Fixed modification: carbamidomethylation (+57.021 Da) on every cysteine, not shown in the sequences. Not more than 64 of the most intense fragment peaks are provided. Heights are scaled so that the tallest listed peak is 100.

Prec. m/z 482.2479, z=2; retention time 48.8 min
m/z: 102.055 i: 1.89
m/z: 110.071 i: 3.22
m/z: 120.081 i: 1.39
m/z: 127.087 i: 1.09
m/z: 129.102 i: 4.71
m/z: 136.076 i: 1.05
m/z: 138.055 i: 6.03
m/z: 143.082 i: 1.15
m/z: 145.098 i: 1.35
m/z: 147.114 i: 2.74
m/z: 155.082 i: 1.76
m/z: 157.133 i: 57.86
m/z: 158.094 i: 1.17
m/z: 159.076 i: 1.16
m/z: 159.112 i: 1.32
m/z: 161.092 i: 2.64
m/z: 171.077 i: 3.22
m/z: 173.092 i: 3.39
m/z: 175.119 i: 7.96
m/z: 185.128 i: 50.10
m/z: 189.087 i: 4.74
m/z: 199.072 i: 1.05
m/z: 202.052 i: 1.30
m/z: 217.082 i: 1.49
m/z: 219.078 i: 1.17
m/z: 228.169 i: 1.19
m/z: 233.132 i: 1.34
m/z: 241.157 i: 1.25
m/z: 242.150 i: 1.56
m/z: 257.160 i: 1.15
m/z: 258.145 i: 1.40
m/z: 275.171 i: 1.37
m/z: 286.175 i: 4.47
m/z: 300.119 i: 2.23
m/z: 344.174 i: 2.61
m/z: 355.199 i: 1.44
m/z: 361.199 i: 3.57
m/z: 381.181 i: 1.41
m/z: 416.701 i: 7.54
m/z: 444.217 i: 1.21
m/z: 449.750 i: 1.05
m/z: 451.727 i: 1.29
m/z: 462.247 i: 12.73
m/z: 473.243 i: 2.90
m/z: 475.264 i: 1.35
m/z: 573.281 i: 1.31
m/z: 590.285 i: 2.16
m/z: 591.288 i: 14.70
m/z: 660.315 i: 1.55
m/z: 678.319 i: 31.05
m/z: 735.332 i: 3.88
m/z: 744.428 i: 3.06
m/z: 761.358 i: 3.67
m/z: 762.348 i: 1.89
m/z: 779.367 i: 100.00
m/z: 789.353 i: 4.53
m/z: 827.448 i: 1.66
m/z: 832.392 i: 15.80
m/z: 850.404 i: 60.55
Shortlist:
1. IATSETWR | leaning, 65%
2. LATSETWR | doubtful, 30%
Assignments (best match): y1 = 175.12, y2 = 361.20, y3 = 462.25, y4 = 591.29, y5 = 678.32, y6 = 779.37, y7 = 850.40, b2 = 185.13, b3 = 286.18, y1-NH3 = 158.09, y2-NH3 = 344.17, y4-H2O = 573.28, y5-H2O = 660.32, y6-H2O = 761.36, y6-NH3 = 762.35, y6-H2O++ = 381.18, y7-H2O = 832.39, y7-H2O++ = 416.70, b4-H2O = 355.20, a2 = 157.13, precursor-H2O++ = 473.24, internal AT-CO = 145.10, internal AT-H2O = 155.08, internal TS-CO = 161.09, internal TS-H2O = 171.08, internal AT = 173.09, internal TS = 189.09, internal SE-H2O = 199.07, internal SE = 217.08, immonium E = 102.06

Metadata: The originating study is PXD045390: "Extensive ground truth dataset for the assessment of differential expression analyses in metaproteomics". Digestion was done with trypsin. Instrument: Orbitrap Exploris 480 (fragmentation by HCD).